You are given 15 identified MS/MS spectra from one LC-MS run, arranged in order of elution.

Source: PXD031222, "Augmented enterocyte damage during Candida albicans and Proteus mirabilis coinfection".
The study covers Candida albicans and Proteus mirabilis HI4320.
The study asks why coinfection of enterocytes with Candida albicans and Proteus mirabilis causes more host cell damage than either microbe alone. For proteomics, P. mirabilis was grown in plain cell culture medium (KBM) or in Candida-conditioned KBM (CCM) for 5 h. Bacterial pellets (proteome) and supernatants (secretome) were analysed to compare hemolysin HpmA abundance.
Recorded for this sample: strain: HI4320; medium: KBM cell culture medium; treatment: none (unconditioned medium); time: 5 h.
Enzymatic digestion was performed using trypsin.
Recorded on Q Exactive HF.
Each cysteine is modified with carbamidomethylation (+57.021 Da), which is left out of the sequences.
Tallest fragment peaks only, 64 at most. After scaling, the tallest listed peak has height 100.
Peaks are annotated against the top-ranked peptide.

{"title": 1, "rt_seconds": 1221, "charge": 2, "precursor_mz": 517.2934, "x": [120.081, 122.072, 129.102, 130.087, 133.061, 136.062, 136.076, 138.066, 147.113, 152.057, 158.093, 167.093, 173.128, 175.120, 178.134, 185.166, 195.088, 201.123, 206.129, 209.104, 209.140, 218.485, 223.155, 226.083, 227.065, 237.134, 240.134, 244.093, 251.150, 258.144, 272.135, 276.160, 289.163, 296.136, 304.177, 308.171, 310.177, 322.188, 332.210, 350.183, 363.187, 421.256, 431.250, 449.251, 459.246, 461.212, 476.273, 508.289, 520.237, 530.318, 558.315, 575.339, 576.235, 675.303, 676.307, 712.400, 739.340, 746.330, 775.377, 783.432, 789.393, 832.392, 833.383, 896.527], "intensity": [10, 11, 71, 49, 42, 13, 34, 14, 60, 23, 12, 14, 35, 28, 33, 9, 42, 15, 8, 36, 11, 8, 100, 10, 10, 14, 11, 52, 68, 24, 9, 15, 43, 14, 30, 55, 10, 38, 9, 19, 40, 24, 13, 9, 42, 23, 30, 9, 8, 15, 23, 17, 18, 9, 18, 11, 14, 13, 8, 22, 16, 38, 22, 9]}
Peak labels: 147.113 (y1 +K) | 363.187 (y3 +SE) | 476.273 (y4 +L) | 575.339 (y5 +V) | 712.400 (y6 +H) | 783.432 (y7 +A) | 896.527 (y8 +L) | 251.150 (b2 +HL) | 322.188 (b3 +A) | 459.246 (b4 +H) | 558.315 (b5 +V) | 129.102 (y1-H2O) | 130.087 (y1-NH3) | 258.144 (y2-H2O) | 304.177 (b3-H2O) | 223.155 (a2) | 431.250 (a4) | 530.318 (a5) | 508.289 (prec-H2O²⁺) | 308.171 (int. AHV) | 421.256 (int. LAHV)
Rank 1: HLAHVLSEK
P(correct): 99%
Precursor error: +0.6 ppm; Explained intensity: 48%

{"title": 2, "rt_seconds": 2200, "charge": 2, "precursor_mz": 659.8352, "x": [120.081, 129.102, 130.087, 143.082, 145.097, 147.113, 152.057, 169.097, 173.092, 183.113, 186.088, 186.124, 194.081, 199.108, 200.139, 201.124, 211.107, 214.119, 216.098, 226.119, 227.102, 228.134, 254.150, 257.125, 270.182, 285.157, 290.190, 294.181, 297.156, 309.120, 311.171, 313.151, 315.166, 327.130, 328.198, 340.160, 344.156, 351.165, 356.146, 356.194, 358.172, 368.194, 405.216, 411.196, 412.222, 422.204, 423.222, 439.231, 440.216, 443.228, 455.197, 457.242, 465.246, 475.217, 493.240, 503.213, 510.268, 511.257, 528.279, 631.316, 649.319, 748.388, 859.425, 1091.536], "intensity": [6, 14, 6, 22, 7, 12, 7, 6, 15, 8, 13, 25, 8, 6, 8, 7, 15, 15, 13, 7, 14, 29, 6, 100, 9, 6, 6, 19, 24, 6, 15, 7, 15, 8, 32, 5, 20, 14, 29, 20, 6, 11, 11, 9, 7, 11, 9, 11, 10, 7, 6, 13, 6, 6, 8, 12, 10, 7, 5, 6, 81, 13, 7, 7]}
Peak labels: 147.113 (y1 +K) | 294.181 (y2 +F) | 423.222 (y3 +E) | 649.319 (y5 +PE) | 748.388 (y6 +V) | 1091.536 (y9 +SQQ) | 228.134 (b2 +VQ) | 315.166 (b3 +S) | 443.228 (b4 +Q) | 129.102 (y1-H2O) | 130.087 (y1-NH3) | 405.216 (y3-H2O) | 859.425 (y7-NH3) | 211.107 (b2-NH3) | 297.156 (b3-H2O) | 200.139 (a2) | 344.156 (int. QSQ) | 356.146 (int. PEE) | 356.194 (int. QQV) | 503.213 (int. PEEF) | 120.081 (Imm-F)
Rank 1: VQSQQVPEEFK
P(correct): 99%
Precursor error: -0.5 ppm; Explained intensity: 41%

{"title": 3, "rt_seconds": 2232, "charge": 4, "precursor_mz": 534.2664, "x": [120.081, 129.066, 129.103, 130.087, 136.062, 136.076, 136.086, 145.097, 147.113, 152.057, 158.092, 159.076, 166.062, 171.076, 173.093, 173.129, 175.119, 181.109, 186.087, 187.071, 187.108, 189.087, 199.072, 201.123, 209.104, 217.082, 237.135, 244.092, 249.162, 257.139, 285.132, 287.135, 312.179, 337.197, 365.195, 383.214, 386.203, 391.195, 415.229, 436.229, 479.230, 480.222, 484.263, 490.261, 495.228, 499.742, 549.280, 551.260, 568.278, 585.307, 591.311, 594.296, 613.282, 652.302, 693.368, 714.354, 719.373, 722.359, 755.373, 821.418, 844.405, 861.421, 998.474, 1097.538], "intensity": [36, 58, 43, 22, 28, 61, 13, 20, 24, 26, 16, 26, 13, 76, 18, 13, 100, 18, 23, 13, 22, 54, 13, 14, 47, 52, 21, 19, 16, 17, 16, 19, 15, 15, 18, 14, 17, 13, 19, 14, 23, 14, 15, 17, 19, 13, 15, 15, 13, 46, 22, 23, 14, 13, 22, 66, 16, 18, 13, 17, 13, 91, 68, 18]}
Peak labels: 175.119 (y1 +R) | 312.179 (y2 +H) | 383.214 (y3 +A) | 484.263 (y4 +T) | 585.307 (y5 +T) | 714.354 (y6 +E) | 861.421 (y7 +F) | 998.474 (y8 +H) | 499.742 (y8²⁺) | 1097.538 (y9 +V) | 549.280 (y9²⁺) | 217.082 (b2 +TD) | 652.302 (b7) | 158.092 (y1-NH3) | 568.278 (y5-NH3) | 844.405 (y7-NH3) | 199.072 (b2-H2O) | 189.087 (a2) | 244.092 (int. DAG) | 287.135 (int. TGQ) | 365.195 (int. AGVH) | 386.203 (int. TGQV) | 120.081 (Imm-F)
Rank 1: TDAGVHATGQVVHFETTAHR
P(correct): 99%
Precursor error: +0.6 ppm; Explained intensity: 44%

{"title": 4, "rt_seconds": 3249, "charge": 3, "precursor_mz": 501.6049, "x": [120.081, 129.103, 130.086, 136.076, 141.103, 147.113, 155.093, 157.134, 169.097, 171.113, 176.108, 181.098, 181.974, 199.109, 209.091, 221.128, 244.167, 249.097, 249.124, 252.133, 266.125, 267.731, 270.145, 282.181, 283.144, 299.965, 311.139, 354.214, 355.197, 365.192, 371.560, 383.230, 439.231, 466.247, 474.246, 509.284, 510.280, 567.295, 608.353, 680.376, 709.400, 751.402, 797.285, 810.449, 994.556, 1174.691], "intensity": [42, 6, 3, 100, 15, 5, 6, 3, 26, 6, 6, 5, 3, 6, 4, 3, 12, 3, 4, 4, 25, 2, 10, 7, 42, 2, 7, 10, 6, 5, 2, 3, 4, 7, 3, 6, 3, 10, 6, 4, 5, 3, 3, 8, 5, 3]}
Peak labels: 147.113 (y1 +K) | 244.167 (y2 +P) | 509.284 (y4 +HQ) | 608.353 (y5 +V) | 709.400 (y6 +T) | 810.449 (y7 +T) | 311.139 (b2 +YF) | 129.103 (y1-H2O) | 130.086 (y1-NH3) | 354.214 (y3-H2O) | 283.144 (a2) | 141.103 (int. PA-CO) | 169.097 (int. PA) | 171.113 (int. TP-CO) | 181.098 (int. TP-H2O) | 199.109 (int. TP) | 221.128 (int. FT-CO) | 249.124 (int. FT) | 252.133 (int. TPA-H2O) | 266.125 (int. HQ) | 270.145 (int. TPA) | 282.181 (int. PAL) | 365.192 (int. VHQ) | 383.230 (int. TPAL) | 439.231 (int. TTVH) | 120.081 (Imm-F) | 136.076 (Imm-Y)
Rank 1: YFTPALTTVHQPK
P(correct): 99%
Precursor error: -0.0 ppm; Explained intensity: 83%

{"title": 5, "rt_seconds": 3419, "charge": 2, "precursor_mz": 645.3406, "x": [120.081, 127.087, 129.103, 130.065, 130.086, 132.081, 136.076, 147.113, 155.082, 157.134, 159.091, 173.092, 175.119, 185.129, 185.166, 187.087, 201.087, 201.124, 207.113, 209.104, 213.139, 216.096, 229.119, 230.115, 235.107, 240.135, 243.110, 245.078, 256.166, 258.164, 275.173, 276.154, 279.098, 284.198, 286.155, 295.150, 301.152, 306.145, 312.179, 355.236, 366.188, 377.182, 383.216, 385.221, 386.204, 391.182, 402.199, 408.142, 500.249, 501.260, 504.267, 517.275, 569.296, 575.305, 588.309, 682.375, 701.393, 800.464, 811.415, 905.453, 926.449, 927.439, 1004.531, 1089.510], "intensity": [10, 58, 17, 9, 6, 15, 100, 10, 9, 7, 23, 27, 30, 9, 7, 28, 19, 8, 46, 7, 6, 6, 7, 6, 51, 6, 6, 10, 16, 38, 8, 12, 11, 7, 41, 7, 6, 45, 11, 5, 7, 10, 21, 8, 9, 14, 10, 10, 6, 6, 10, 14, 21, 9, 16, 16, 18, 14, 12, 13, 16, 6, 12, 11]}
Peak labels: 147.113 (y1 +K) | 276.154 (y2 +E) | 391.182 (y3 +D) | 504.267 (y4 +I) | 575.305 (y5 +A) | 905.453 (y8 +TTQ) | 1004.531 (y9 +V) | 286.155 (b2 +VW) | 385.221 (b3 +V) | 129.103 (y1-H2O) | 130.086 (y1-NH3) | 258.164 (a2) | 159.091 (Imm-W)
Rank 1: VWVTTQAIDEK
P(correct): 99%
Precursor error: +0.3 ppm; Explained intensity: 20%
Probable second peptide in the scan: AEYDELWAHR [z=2] - 175.119 (y1) | 201.087 (b2) | 312.179 (y2) | 383.216 (y3) | 569.296 (y4) | 682.375 (y5) | 811.415 (y6) | 926.449 (y7) | 1089.510 (y8)

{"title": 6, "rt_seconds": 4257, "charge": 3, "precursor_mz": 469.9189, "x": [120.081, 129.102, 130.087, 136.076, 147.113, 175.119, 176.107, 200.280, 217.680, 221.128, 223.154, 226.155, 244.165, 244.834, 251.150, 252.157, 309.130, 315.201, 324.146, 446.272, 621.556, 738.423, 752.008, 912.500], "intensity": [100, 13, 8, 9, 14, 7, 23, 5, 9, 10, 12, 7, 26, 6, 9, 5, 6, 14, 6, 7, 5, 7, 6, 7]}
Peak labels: 147.113 (y1 +K) | 244.165 (y2 +P) | 315.201 (y3 +A) | 738.423 (y6 +YFI) | 129.102 (y1-H2O) | 130.087 (y1-NH3) | 226.155 (y2-H2O) | 221.128 (a2) | 223.154 (int. HL-CO) | 251.150 (int. HL) | 309.130 (int. GNH) | 120.081 (Imm-F) | 136.076 (Imm-Y)
Rank 1: FTGNHLYFIAPK
P(correct): 90%
Precursor error: +0.1 ppm; Explained intensity: 73%

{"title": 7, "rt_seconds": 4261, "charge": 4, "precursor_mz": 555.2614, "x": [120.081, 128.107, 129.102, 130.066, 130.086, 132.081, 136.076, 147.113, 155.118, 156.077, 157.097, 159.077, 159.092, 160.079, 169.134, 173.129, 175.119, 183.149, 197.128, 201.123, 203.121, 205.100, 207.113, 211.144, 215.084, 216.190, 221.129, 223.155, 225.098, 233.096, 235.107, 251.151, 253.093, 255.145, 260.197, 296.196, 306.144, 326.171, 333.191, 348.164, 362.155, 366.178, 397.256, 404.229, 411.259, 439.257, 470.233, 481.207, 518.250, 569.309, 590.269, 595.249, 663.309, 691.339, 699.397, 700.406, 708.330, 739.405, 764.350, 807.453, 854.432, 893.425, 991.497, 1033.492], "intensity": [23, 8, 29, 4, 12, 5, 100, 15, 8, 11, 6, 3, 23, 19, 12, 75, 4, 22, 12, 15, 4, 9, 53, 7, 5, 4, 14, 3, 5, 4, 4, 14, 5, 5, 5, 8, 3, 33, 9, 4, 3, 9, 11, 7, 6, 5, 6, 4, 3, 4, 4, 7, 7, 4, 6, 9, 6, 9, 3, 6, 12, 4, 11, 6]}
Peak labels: 147.113 (y1 +K) | 333.191 (y2 +W) | 404.229 (y3 +A) | 663.309 (y6 +GSD) | 764.350 (y7 +T) | 201.123 (b2 +TV) | 129.102 (y1-H2O) | 130.086 (y1-NH3) | 173.129 (a2) | 306.144 (int. TFG) | 362.155 (int. SHH) | 366.178 (int. HLD) | 120.081 (Imm-F) | 159.092 (Imm-W)
Rank 1: TVMTFGVSHHLDETGSDAWK
P(correct): 90%
Precursor error: +0.2 ppm; Explained intensity: 31%
Probable second peptide in the scan: AYPLDIHDVQDHLK [z=3] - 235.107 (b2) | 260.197 (y2) | 397.256 (y3) | 739.405 (y6) | 854.432 (y7) | 991.497 (y8)

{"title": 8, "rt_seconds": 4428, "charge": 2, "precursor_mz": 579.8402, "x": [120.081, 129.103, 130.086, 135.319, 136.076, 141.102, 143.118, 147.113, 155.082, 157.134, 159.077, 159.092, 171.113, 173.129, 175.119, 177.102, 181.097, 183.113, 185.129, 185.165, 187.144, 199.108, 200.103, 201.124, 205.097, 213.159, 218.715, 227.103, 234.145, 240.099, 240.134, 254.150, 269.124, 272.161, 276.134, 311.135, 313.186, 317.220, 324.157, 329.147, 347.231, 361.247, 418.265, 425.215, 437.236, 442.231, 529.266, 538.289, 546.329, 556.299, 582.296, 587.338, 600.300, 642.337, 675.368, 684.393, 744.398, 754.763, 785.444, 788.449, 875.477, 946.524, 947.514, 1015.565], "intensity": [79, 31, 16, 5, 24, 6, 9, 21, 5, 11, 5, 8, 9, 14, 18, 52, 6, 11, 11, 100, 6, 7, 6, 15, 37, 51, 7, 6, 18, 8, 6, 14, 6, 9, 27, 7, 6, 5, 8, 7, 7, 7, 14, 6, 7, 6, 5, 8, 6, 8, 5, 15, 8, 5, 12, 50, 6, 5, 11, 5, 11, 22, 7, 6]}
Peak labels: 147.113 (y1 +K) | 234.145 (y2 +S) | 347.231 (y3 +L) | 418.265 (y4 +A) | 546.329 (y5 +Q) | 675.368 (y6 +E) | 788.449 (y7 +L) | 875.477 (y8 +S) | 946.524 (y9 +A) | 213.159 (b2 +VL) | 129.103 (y1-H2O) | 130.086 (y1-NH3) | 185.165 (a2) | 254.150 (int. LAS-H2O) | 272.161 (int. LAS) | 311.135 (int. EQA-H2O) | 313.186 (int. QAL) | 329.147 (int. EQA) | 442.231 (int. LEQA)
Rank 1: VLASLEQALSK
P(correct): 99%
Precursor error: +0.2 ppm; Explained intensity: 39%
Probable second peptide in the scan: GFAVTPPELTK [z=2] - 205.097 (b2) | 276.134 (b3) | 361.247 (y3) | 587.338 (y5) | 684.393 (y6) | 785.444 (y7)

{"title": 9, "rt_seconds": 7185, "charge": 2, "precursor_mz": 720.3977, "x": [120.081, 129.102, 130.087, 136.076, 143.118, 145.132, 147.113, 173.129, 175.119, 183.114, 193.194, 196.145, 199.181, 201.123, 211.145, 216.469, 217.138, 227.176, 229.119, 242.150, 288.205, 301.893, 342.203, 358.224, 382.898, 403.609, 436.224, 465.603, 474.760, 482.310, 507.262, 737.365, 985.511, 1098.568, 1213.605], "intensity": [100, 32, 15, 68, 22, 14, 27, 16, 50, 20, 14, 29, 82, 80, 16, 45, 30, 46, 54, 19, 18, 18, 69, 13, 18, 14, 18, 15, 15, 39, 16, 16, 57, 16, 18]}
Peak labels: 175.119 (y1 +R) | 482.310 (y4 +PLP) | 985.511 (y8) | 227.176 (b2 +IL) | 342.203 (b3 +D) | 436.224 (y7-NH3²⁺) | 199.181 (a2) | 136.076 (Imm-Y)
Rank 1: ILDLPYNEPLPR
P(correct): 90%
Precursor error: -0.8 ppm; Explained intensity: 38%

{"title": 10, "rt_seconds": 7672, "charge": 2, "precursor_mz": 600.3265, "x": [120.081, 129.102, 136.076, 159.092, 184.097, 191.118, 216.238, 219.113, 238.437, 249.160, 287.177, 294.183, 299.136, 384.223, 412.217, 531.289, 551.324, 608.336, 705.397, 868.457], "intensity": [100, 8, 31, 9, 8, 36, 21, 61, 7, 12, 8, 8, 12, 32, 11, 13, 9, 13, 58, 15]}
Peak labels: 294.183 (y2 +FK) | 551.324 (y5 +SGL) | 608.336 (y6 +G) | 705.397 (y7 +P) | 868.457 (y8 +Y) | 219.113 (b2 +FA) | 129.102 (y1-H2O) | 191.118 (a2) | 299.136 (int. PGSG) | 412.217 (int. PGSGL) | 120.081 (Imm-F) | 136.076 (Imm-Y)
Rank 1: FAIYPGSGLFK
P(correct): 99%
Precursor error: -0.2 ppm; Explained intensity: 77%

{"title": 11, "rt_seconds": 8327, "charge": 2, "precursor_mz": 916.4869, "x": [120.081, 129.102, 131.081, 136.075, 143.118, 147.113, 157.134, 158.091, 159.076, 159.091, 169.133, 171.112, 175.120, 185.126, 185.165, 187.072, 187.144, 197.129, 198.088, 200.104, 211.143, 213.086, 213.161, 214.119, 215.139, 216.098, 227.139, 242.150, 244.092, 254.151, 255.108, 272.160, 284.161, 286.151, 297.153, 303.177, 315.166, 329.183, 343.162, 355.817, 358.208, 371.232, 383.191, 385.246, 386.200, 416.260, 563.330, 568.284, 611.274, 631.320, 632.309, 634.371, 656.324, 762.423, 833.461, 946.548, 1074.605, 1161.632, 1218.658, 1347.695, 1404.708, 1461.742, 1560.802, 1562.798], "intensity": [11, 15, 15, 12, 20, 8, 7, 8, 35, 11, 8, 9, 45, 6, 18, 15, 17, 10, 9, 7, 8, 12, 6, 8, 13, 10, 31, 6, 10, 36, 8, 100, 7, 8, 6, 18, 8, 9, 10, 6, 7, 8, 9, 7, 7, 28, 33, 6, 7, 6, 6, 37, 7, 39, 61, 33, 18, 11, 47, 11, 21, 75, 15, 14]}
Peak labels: 175.120 (y1 +R) | 303.177 (y2 +Q) | 416.260 (y3 +L) | 563.330 (y4 +F) | 634.371 (y5 +A) | 762.423 (y6 +Q) | 833.461 (y7 +A) | 946.548 (y8 +L) | 1074.605 (y9 +Q) | 1161.632 (y10 +S) | 1218.658 (y11 +G) | 1347.695 (y12 +E) | 1404.708 (y13 +G) | 1461.742 (y14 +G) | 1560.802 (y15 +V) | 159.076 (b2 +SA) | 272.160 (b3 +I) | 371.232 (b4 +V) | 158.091 (y1-NH3) | 286.151 (y2-NH3) | 254.151 (b3-H2O) | 131.081 (a2) | 157.134 (int. AI-CO) | 185.126 (int. AI) | 185.165 (int. IV-CO) | 187.072 (int. GE) | 198.088 (int. SQ-H2O) | 200.104 (int. AQ) | 213.161 (int. IV) | 214.119 (int. VGG) | 216.098 (int. SQ) | 242.150 (int. QL) | 244.092 (int. GGE) | 329.183 (int. SQL) | 343.162 (int. VGGE) | 386.200 (int. GSQL) | 120.081 (Imm-F)
Rank 1: SAIVGGEGSQLAQAFLQR
P(correct): 99%
Precursor error: +0.2 ppm; Explained intensity: 75%

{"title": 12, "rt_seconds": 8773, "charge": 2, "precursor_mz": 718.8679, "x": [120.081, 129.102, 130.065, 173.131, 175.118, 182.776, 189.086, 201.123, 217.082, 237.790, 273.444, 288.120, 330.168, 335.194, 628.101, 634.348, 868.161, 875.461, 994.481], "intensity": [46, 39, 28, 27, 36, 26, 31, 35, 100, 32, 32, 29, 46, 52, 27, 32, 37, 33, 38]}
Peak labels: 335.194 (y3 +TSK) | 634.348 (y6 +EGI) | 994.481 (y9 +SCL) | 217.082 (b2 +TD) | 330.168 (b3 +L) | 129.102 (y1-H2O) | 189.086 (a2) | 173.131 (int. LS-CO) | 201.123 (int. LS)
Rank 1: TDLLSCLEGITSK
P(correct): 90%
Precursor error: -1.1 ppm; Explained intensity: 55%

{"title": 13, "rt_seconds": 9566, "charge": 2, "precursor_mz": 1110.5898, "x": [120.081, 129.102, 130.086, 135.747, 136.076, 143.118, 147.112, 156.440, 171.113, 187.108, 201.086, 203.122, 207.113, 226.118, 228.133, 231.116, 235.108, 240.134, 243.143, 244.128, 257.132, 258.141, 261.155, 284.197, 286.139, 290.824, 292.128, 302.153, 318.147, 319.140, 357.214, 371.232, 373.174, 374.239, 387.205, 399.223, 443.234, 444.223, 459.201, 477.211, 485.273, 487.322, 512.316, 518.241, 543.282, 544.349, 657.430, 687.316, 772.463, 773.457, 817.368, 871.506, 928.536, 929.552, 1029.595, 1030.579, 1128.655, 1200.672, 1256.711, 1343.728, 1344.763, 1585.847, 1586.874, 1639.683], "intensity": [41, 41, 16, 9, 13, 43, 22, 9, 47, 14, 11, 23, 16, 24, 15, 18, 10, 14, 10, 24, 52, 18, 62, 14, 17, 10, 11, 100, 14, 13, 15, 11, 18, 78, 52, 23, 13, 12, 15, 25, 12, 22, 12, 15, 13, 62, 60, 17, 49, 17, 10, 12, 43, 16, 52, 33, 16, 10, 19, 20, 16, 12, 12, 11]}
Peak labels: 147.112 (y1 +K) | 261.155 (y2 +N) | 374.239 (y3 +L) | 487.322 (y4 +I) | 544.349 (y5 +G) | 657.430 (y6 +L) | 772.463 (y7 +D) | 928.536 (y9 +GV) | 1029.595 (y10 +T) | 1128.655 (y11 +V) | 1256.711 (y13 +GA) | 1343.728 (y14 +S) | 1585.847 (y17 +GNA) | 171.113 (b2 +GL) | 302.153 (b3 +M) | 129.102 (y1-H2O) | 130.086 (y1-NH3) | 243.143 (y2-H2O) | 244.128 (y2-NH3) | 357.214 (y3-NH3) | 143.118 (a2) | 187.108 (int. VS) | 203.122 (int. MV-CO) | 207.113 (int. SF-CO) | 228.133 (int. LN) | 231.116 (int. MV) | 235.108 (int. SF) | 284.197 (int. LGI) | 286.139 (int. DLG) | 292.128 (int. SFG) | 318.147 (int. MVS) | 319.140 (int. FGN) | 373.174 (int. TGVD) | 399.223 (int. DLGI) | 120.081 (Imm-F)
Rank 1: GLMVSFGNASGAVTGVDLGILNK
P(correct): 99%
Precursor error: +1.4 ppm; Explained intensity: 68%

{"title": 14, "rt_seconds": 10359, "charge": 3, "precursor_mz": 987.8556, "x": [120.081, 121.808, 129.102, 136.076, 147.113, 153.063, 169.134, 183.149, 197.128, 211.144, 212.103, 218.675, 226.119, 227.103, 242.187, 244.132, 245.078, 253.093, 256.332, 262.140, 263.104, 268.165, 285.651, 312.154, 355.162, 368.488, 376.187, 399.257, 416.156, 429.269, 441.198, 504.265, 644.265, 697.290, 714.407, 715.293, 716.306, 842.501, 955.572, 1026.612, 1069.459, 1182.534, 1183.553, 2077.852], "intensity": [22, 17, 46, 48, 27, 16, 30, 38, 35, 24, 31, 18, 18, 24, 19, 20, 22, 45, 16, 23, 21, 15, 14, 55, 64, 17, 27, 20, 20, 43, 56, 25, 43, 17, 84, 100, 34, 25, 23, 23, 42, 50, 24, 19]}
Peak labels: 147.113 (y1 +K) | 262.140 (y2 +D) | 504.265 (y4 +LE) | 714.407 (y6 +PI) | 842.501 (y7 +K) | 955.572 (y8 +L) | 1026.612 (y9 +A) | 253.093 (b2 +HD) | 416.156 (b3 +Y) | 644.265 (b5 +LD) | 715.293 (b6 +A) | 1069.459 (b9 +PEQ) | 1182.534 (b10 +L) | 129.102 (y1-H2O) | 244.132 (y2-H2O) | 697.290 (b6-H2O) | 169.134 (int. PV-CO) | 183.149 (int. LP-CO) | 197.128 (int. PV) | 211.144 (int. LP) | 227.103 (int. PE) | 242.187 (int. LK) | 245.078 (int. DE) | 312.154 (int. PVD) | 355.162 (int. PEQ) | 399.257 (int. LTAL) | 441.198 (int. PVDE) | 136.076 (Imm-Y)
Rank 1: HDYLDAPEQLPVDEVLTALKPILEDK
P(correct): 99%
Precursor error: +2.3 ppm; Explained intensity: 75%

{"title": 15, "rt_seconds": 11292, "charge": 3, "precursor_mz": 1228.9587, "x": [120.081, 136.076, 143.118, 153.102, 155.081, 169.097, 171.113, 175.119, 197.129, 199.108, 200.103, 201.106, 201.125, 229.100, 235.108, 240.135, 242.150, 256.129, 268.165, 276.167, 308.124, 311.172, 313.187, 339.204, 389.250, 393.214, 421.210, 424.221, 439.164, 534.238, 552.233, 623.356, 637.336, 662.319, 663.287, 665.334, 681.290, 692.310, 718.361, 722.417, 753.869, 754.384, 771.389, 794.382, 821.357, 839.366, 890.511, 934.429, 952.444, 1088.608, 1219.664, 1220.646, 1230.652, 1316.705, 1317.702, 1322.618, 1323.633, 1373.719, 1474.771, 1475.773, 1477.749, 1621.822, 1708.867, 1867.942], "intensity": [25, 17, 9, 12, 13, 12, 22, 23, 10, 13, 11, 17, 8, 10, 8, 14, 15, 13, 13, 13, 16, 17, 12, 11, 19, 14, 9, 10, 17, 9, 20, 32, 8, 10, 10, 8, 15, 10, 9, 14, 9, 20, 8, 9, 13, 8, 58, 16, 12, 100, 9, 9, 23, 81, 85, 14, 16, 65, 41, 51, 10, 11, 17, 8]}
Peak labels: 175.119 (y1 +R) | 276.167 (y2 +T) | 389.250 (y3 +L) | 623.356 (y5 +AY) | 722.417 (y6 +V) | 890.511 (y8 +PA) | 1088.608 (y10 +PT) | 1219.664 (y11 +M) | 1316.705 (y12 +P) | 1373.719 (y13 +G) | 1474.771 (y14 +T) | 1621.822 (y15 +F) | 1708.867 (y16 +S) | 201.125 (b2 +IS) | 421.210 (b4 +GY) | 665.334 (b6 +ML) | 794.382 (b7 +E) | 952.444 (b9 +SA) | 1322.618 (b13) | 240.135 (b3-H2O) | 534.238 (b5-H2O) | 934.429 (b9-H2O) | 393.214 (a4) | 637.336 (a6) | 143.118 (int. GL-CO) | 155.081 (int. GP) | 169.097 (int. PA) | 171.113 (int. GL) | 199.108 (int. PT) | 200.103 (int. AAG) | 201.106 (int. PM-CO) | 229.100 (int. PM) | 235.108 (int. SF) | 242.150 (int. AGL) | 256.129 (int. TGP) | 268.165 (int. PAV) | 308.124 (int. SGY) | 313.187 (int. AGLA) | 339.204 (int. PAVA) | 439.164 (int. SGYM) | 120.081 (Imm-F) | 136.076 (Imm-Y) | 1317.702 (y12 13C) | 1475.773 (y14 13C)
Rank 1: ISGYMLESALEAGLAAAGLSASFTGPMPTPAVAYLTR
P(correct): 99%
Precursor error: -1.0 ppm; Explained intensity: 80%